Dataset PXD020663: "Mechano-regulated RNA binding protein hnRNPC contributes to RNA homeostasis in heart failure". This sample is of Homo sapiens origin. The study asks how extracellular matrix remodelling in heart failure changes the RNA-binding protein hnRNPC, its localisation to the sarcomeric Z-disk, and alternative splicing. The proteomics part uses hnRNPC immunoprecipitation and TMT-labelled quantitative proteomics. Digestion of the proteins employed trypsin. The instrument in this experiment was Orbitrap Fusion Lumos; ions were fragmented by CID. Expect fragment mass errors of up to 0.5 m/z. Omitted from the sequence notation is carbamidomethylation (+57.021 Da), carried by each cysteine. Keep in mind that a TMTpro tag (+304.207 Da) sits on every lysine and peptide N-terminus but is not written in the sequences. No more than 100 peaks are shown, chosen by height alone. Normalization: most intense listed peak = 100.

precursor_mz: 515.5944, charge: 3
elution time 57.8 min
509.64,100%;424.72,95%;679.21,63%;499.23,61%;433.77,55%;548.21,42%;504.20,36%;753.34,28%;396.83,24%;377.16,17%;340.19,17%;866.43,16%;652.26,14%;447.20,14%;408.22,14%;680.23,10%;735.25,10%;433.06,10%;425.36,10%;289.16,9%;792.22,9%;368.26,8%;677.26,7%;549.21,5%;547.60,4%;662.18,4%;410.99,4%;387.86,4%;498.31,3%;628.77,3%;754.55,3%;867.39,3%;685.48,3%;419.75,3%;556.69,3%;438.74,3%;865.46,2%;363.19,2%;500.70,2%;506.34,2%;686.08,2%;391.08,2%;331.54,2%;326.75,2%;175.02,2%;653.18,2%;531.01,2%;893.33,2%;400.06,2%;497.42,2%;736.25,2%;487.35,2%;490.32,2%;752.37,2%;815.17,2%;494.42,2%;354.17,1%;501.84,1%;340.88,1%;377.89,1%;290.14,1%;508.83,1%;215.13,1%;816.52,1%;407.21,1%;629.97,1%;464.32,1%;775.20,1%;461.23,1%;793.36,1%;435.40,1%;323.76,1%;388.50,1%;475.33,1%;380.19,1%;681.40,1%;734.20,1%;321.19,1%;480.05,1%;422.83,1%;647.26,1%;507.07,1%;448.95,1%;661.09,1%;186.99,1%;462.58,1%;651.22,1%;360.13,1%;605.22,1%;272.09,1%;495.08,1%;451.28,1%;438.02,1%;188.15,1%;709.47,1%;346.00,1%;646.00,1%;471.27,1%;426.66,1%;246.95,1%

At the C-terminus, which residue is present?
Residue: arginine (R).

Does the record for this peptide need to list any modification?
Yes, record oxidation on M6.

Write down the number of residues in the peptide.
10 amino acid residues.

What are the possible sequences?
EAFTIM[+15.9949]DQNR
Assignment confidence: 0.95

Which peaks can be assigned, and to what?
289.16 is y2, 679.21 is y5, 340.19 is y5++, 792.22 is y6, 396.83 is y6++, 447.20 is y7++, 652.26 is b3, 753.34 is b4, 377.16 is b4++, 866.43 is b5, 433.77 is b5++, 628.77 is b8++, 662.18 is y5-NH3, 735.25 is b4-H2O, 424.72 is b5-H2O++, 498.31 is b6-H2O++, 509.64 is p-H2O+++, 653.18 is b3 M+1, 680.23 is y5 M+1, 736.25 is b4-H2O M+1, 793.36 is y6 M+1, 867.39 is b5 M+1

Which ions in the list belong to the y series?
y2, y5, y6 and y7.